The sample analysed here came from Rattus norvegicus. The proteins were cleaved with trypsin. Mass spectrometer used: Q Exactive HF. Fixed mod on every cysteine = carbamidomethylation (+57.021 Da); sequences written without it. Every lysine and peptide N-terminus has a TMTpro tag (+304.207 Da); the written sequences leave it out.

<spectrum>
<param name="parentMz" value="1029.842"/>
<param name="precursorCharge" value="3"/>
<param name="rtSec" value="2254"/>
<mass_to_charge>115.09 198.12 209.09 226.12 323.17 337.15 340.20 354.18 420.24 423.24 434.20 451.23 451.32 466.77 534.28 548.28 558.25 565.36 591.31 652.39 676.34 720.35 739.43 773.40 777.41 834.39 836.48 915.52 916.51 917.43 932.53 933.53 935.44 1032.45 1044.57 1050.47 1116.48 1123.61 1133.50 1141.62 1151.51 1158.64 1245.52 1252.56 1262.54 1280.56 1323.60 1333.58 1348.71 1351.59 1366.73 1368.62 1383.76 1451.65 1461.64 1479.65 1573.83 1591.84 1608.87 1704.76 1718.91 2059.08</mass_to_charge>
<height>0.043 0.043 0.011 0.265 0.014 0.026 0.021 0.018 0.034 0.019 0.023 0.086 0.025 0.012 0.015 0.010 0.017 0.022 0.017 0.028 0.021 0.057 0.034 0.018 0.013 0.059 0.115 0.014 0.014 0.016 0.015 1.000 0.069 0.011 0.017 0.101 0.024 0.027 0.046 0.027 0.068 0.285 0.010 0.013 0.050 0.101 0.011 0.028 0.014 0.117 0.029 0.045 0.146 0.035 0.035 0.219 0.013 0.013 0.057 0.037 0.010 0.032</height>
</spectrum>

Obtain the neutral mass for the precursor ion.
By the relation M = (m/z − 1.00728) × 3, M is 3086.504 Da.

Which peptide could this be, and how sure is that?
1. DGGGENTDTEAQPQPQPQPPSSNK (0.99)

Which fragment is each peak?
m/z 451.32: y1 +K
m/z 565.36: y2 +N
m/z 652.39: y3 +S
m/z 739.43: y4 +S
m/z 836.48: y5 +P
m/z 933.53: y6 +P
m/z 1158.64: y8 +PQ
m/z 1383.76: y10 +PQ
m/z 1608.87: y12 +PQ
m/z 420.24: b1 +D
m/z 534.28: b3 +GG
m/z 591.31: b4 +G
m/z 720.35: b5 +E
m/z 834.39: b6 +N
m/z 935.44: b7 +T
m/z 1050.47: b8 +D
m/z 1151.51: b9 +T
m/z 1280.56: b10 +E
m/z 1351.59: b11 +A
m/z 1479.65: b12 +Q
m/z 1704.76: b14 +PQ
m/z 915.52: y6-H2O
m/z 916.51: y6-NH3
m/z 1044.57: y7-NH3
m/z 1141.62: y8-NH3
m/z 1366.73: y10-NH3
m/z 1591.84: y12-NH3
m/z 1718.91: y13-H2O
m/z 917.43: b7-H2O
m/z 1032.45: b8-H2O
m/z 1133.50: b9-H2O
m/z 1262.54: b10-H2O
m/z 1333.58: b11-H2O
m/z 1461.64: b12-H2O
m/z 1252.56: a10
m/z 1323.60: a11
m/z 1451.65: a12
m/z 198.12: int. QP-CO
m/z 226.12: int. QP
m/z 323.17: int. PQP
m/z 354.18: int. QPQ
m/z 451.23: int. QPQP
m/z 548.28: int. PQPQP
m/z 676.34: int. PQPQPQ

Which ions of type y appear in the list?
y1, y2, y3, y4, y5, y6, y8, y10 and y12.

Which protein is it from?
Serine/threonine-protein phosphatase 2A 56 kDa regulatory subunit (Ppp2r5d, A0A8I6A6K6), residues 103 to 126 (other genes whose proteins hold it: 1).

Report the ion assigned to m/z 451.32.
The ion at m/z 451.32 is y1, corresponding to the last residue (K), charge 1+.